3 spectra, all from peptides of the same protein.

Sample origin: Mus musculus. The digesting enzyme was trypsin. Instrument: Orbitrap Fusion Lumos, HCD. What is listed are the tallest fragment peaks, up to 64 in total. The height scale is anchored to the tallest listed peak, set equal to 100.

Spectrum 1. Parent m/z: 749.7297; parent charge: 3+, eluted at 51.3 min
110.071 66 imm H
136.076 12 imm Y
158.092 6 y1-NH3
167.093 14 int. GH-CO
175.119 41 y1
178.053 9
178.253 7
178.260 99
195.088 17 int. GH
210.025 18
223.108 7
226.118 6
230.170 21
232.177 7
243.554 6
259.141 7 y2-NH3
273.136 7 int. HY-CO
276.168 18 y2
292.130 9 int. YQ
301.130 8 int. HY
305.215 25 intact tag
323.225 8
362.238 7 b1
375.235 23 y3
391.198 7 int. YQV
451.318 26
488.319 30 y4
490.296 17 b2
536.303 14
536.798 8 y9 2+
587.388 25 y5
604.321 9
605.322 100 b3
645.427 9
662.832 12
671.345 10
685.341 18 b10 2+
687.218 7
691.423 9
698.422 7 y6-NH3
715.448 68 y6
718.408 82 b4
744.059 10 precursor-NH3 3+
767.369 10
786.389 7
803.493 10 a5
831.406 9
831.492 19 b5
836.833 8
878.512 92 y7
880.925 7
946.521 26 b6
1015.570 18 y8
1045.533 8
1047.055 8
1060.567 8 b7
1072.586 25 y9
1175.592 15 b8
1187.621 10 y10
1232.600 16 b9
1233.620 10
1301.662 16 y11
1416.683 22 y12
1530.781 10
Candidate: (+304.21)-GQDLIDNN(+0.98)GHYQVIVTR
How sure: 99%

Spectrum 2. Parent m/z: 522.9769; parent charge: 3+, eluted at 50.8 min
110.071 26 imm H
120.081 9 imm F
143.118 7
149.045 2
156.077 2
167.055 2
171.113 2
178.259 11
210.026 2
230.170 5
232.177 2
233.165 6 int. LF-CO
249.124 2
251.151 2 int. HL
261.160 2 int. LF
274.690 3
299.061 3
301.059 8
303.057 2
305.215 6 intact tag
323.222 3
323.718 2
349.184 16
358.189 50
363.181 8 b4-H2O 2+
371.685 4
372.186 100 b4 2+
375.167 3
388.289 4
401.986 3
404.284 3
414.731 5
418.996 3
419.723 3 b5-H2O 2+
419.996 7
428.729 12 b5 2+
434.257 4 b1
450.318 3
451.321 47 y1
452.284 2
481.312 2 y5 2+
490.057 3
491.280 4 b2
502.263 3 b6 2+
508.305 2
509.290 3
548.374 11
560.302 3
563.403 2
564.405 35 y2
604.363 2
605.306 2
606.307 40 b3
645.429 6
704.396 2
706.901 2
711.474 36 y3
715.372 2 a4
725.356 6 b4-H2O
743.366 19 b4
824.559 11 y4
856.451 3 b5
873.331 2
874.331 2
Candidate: (+304.21)-EGN(+0.98)HLFLK(+304.21)
How sure: 99%

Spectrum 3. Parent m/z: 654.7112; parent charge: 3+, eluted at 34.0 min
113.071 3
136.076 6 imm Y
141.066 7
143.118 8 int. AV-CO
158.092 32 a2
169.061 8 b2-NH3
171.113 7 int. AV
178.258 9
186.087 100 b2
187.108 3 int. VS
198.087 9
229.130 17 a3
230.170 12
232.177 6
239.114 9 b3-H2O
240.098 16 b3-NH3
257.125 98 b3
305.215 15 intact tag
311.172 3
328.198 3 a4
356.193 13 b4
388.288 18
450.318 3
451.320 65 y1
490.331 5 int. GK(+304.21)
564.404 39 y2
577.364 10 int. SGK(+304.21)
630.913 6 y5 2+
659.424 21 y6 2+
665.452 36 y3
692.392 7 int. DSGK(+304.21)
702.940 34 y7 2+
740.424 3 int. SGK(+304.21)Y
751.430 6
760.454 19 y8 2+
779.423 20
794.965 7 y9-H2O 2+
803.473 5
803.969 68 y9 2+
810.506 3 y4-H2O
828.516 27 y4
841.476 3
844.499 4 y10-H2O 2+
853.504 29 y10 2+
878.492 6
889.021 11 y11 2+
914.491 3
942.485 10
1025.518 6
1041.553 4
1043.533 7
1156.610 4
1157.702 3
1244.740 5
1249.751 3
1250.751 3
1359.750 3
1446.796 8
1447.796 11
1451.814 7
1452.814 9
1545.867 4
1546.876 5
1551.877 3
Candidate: NAAVSDSGK(+304.21)YTIK(+304.21)
How sure: 99%

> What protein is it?
Titin (Ttn, A2ASS6).